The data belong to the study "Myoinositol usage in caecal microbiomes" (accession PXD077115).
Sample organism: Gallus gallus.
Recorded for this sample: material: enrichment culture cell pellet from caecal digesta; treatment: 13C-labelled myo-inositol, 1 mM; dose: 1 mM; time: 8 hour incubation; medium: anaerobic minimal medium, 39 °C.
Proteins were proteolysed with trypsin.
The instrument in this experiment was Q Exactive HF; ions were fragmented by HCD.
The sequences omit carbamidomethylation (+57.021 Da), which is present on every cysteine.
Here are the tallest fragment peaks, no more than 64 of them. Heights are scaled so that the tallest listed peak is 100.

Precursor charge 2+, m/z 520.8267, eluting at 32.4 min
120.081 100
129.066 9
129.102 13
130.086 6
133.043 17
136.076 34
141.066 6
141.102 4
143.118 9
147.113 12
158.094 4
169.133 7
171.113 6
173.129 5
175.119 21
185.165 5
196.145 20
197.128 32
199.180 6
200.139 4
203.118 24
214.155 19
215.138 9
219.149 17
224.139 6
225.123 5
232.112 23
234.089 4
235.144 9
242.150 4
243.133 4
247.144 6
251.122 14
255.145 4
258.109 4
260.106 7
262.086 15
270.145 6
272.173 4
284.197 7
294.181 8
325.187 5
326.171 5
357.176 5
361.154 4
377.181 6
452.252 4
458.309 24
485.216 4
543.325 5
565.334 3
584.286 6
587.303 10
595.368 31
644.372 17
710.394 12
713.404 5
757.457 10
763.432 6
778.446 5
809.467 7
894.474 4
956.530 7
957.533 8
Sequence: GLIITSAIPR, 0.90
Formula: C47H85N13O13
Monoisotopic mass: 1039.6390 Da
Precursor mass error: -0.1 ppm
Backbone bonds with an ion: 6 of 9
Source protein: Enoyl-CoA delta isomerase 1, mitochondrial (ECI1, A0A8V0YYX3)
Residues: 129-138
Protein's organism: Gallus gallus
Ion assignments: 175.119 y(1); 272.173 y(2); 543.325 y(5); 644.372 y(6); 757.457 y(7); 171.113 b(2); 284.197 b(3); 158.094 y(1)-NH3; 255.145 y(2)-NH3; 143.118 a(2)
Likely interfering peptide: QLTCVFVDHGLLR, charge 3, m/z 519.95; its peaks: 242.150 b(2); 458.309 y(4); 595.368 y(5); 710.394 y(6); 809.467 y(7); 956.530 y(8)